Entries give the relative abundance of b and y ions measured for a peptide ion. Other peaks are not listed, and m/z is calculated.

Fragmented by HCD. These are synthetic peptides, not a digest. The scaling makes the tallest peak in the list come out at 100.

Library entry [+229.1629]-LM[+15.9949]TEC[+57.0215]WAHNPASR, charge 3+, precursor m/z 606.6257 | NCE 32
430.241 (100) [y4] 681.343 (86) [y6] 544.284 (85) [y5]
341.175 (50) [y6++] 752.380 (42) [y7] 880.411 (41) [b5]
720.380 (34) [b4] 1137.527 (34) [b7] 694.818 (28) [b9++]
175.119 (21) [y1] 637.797 (18) [b8++] 549.749 (15) [y9++]
376.694 (13) [y7++] 938.459 (13) [y8] 1066.490 (13) [b6]
490.290 (8) [b2] 591.337 (8) [b3] 1098.490 (8) [y9]
343.254 (6) [b1] 469.733 (6) [y8++] 614.270 (5) [y10++]
262.151 (4) [y2] 664.794 (3) [y11++] 333.188 (2) [y3]
738.311 (2) [y12++] 778.863 (2) [b11++]

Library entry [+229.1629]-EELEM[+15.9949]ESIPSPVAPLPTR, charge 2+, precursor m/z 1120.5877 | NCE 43
488.255 (100) [b2] 730.382 (60) [b4] 359.213 (59) [b1]
1034.599 (45) [y10] 601.339 (39) [b3] 583.356 (23) [y5]
175.119 (22) [y1] 373.219 (22) [y3] 850.515 (21) [y8]
1234.715 (18) [y12] 654.393 (14) [y6] 1147.683 (11) [y11]
1363.758 (9) [y13] 1006.460 (6) [b6] 937.547 (5) [y9]
1093.492 (5) [b7] 469.277 (3) [y9++] 1206.576 (3) [b8]
574.345 (2) [y11++] 877.417 (2) [b5]

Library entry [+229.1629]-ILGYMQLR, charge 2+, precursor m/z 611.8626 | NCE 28
880.471 (100) [y7] 343.254 (85) [b1] 175.119 (60) [y1]
676.423 (55) [b4] 767.387 (49) [y6] 935.522 (46) [b6]
456.338 (39) [b2] 807.464 (34) [b5] 1048.606 (32) [b7]
513.360 (17) [b3] 416.262 (9) [y3]

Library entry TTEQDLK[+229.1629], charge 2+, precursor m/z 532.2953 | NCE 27
376.276 (100) [y1] 604.387 (68) [y3] 489.360 (42) [y2]
732.445 (42) [y4] 861.488 (25) [y5] 203.103 (24) [b2]
366.726 (16) [y4++] 431.248 (16) [y5++] 460.204 (11) [b4]
575.231 (10) [b5] 332.145 (9) [b3] 481.771 (9) [y6++]

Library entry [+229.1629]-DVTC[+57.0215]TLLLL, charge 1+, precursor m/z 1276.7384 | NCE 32
919.476 (100) [b6] 1032.560 (92) [b7] 806.392 (69) [b5]
1145.644 (29) [b8] 705.344 (28) [b4] 444.266 (26) [b2]
345.197 (25) [b1] 545.313 (24) [b3]

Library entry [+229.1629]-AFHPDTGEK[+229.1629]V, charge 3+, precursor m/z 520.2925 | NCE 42
448.276 (100) [b2] 301.207 (52) [b1] 585.335 (47) [b3]
762.456 (28) [y5] 661.408 (27) [y4] 475.344 (24) [y2]
877.483 (22) [y6] 399.211 (19) [b5++] 604.387 (8) [y3]
974.536 (7) [y7] 293.171 (6) [b3++] 487.771 (3) [y7++]
797.414 (3) [b5] 478.245 (2) [b7++] 542.767 (2) [b8++]
341.697 (1) [b4++]

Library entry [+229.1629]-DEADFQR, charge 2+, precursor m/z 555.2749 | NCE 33
660.304 (100) [b4] 450.246 (76) [y3] 175.119 (34) [y1]
807.372 (21) [b5] 935.431 (21) [b6] 765.353 (17) [y6]
474.240 (11) [b2] 345.197 (10) [b1] 545.277 (10) [b3]
636.310 (10) [y5] 303.178 (3) [y2]

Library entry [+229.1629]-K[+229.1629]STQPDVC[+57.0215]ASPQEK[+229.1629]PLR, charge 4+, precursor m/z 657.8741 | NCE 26
452.287 (100) [b4++] 558.327 (50) [b6++] 757.422 (50) [y11++]
863.461 (50) [y13++]

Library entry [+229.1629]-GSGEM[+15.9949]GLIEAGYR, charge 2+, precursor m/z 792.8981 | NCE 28
466.241 (100) [y4] 175.119 (56) [y1] 560.288 (44) [b4]
878.473 (39) [y8] 287.192 (22) [b1] 877.429 (22) [b7]
595.283 (17) [y5] 764.345 (17) [b6] 374.224 (11) [b2]
395.204 (11) [y3] 431.245 (11) [b3] 708.367 (11) [y6]
990.513 (11) [b8] 1119.555 (11) [b9] 338.182 (6) [y2]
821.452 (6) [y7]

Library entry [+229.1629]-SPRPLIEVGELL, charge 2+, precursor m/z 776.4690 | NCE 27
710.922 (100) [b11++] 654.380 (63) [b10++] 511.813 (10) [b7++]
245.186 (9) [y2] 317.202 (7) [b1] 561.348 (7) [b8++]
1307.752 (7) [b10] 1235.736 (5) [y11] 570.356 (3) [b3]
1022.620 (3) [b7] 447.292 (2) [b6++] 530.318 (2) [y5]
589.858 (2) [b9++] 893.577 (2) [b6] 1178.709 (2) [b9]
132.102 (1) [y1] 659.361 (1) [y6] 982.582 (1) [y9]

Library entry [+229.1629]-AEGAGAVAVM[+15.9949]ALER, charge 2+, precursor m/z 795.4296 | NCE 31
175.119 (100) [y1] 430.250 (89) [b2] 785.435 (78) [b7]
301.207 (63) [b1] 856.473 (59) [b8] 686.367 (56) [b6]
558.308 (46) [b4] 955.541 (34) [b9] 487.271 (29) [b3]
488.283 (20) [y4] 1160.609 (20) [y12] 615.330 (19) [b5]
805.424 (15) [y7] 1289.652 (12) [y13] 1032.551 (11) [y10]
1102.576 (10) [b10] 552.298 (8) [y11++] 1103.588 (8) [y11]
1173.614 (8) [b11] 1415.740 (8) [b13] 417.246 (7) [y3]
734.387 (6) [y6] 975.529 (6) [y9]

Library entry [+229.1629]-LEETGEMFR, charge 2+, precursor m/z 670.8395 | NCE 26
888.451 (100) [b6] 1019.492 (63) [b7] 175.119 (60) [y1]
998.425 (51) [y8] 453.228 (50) [y3] 601.339 (39) [b3]
343.254 (36) [b1] 1166.560 (35) [b8] 740.340 (32) [y6]
472.297 (28) [b2] 869.382 (23) [y7] 702.387 (15) [b4]
759.409 (11) [b5] 639.292 (9) [y5] 322.187 (4) [y2]